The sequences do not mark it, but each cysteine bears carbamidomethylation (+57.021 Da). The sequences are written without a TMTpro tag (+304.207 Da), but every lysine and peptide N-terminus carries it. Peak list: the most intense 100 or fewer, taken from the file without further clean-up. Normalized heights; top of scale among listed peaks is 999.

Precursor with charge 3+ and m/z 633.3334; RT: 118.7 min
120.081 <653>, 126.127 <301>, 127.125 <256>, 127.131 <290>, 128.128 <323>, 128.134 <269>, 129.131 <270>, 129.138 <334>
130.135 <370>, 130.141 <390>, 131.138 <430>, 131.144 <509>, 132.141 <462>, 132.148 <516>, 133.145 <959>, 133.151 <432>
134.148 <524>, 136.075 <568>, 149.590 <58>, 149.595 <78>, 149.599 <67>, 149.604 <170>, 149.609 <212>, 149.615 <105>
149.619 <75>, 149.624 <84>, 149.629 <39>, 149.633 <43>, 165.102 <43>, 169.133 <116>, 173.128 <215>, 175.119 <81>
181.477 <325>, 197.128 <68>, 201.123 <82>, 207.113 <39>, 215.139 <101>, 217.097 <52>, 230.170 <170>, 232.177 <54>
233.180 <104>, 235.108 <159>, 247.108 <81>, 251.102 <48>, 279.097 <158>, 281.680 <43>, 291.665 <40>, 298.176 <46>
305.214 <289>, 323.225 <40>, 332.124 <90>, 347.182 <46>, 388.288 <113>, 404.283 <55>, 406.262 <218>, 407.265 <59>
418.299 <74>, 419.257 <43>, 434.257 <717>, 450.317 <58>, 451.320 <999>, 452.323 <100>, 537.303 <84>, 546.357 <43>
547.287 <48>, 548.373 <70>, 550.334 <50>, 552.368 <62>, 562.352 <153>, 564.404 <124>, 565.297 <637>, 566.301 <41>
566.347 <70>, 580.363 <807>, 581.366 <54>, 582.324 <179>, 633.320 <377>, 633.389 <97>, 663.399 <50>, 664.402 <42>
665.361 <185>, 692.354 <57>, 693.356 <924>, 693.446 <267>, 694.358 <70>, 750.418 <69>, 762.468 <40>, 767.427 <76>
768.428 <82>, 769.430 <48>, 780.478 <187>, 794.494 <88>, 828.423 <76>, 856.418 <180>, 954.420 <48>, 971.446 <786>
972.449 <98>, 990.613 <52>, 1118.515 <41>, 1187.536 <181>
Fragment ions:
120.081 → F immonium
126.127 → tag reporter
127.125 → tag reporter
127.131 → tag reporter
128.128 → tag reporter
128.134 → tag reporter
129.131 → tag reporter
129.138 → tag reporter
130.135 → tag reporter
130.141 → tag reporter
131.138 → tag reporter
131.144 → tag reporter
132.141 → tag reporter
132.148 → tag reporter
133.145 → tag reporter
133.151 → tag reporter
134.148 → tag reporter
136.075 → Y immonium
173.128 → internal SL-CO
201.123 → internal SL
207.113 → internal FS-CO
217.097 → internal FS-H2O
235.108 → internal FS
251.102 → internal YD-CO
279.097 → internal YD
281.680 → y2-H2O 2+
305.214 → whole tag
406.262 → a1
407.265 → a1 13C
434.257 → b1
451.320 → y1
452.323 → y1 13C
537.303 → a2
547.287 → b2-H2O
562.352 → y2-H2O
565.297 → b2
566.301 → b2 13C
580.363 → y2
581.366 → y2 13C
665.361 → a3
693.356 → b3
693.446 → y3
694.358 → b3 13C
762.468 → y4-H2O
780.478 → y4
828.423 → a4
856.418 → b4
954.420 → b5-NH3
971.446 → b5
972.449 → b5 13C
1118.515 → b6
1187.536 → b7-H2O
Match: EMQYDFSLEK
Probability correct: 0.99
Competing matches: none
Mods: only the fixed ones
Chemical formula: C73[13C]14H134N14[15N]4O26S
Mass error: -0.3 ppm
Cleavages seen: 9 of 9
Protein: Ubiquitin-associated protein 1 (Ubap1, Q8BH48)
Location: 51-60
Protein's organism: Mus musculus
Observed mass: 1896.978 Da
Order not fixed by the main ion series: none

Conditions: Organisms in this study: Homo sapiens and Mus musculus. The sample: run type: fraction series; material: hippocampus; tmt channels: wild type and Crbn knockout mice (4 each); fraction: 4. Protein cleavage by trypsin. Note that the data were acquired on Orbitrap Eclipse with HCD fragmentation.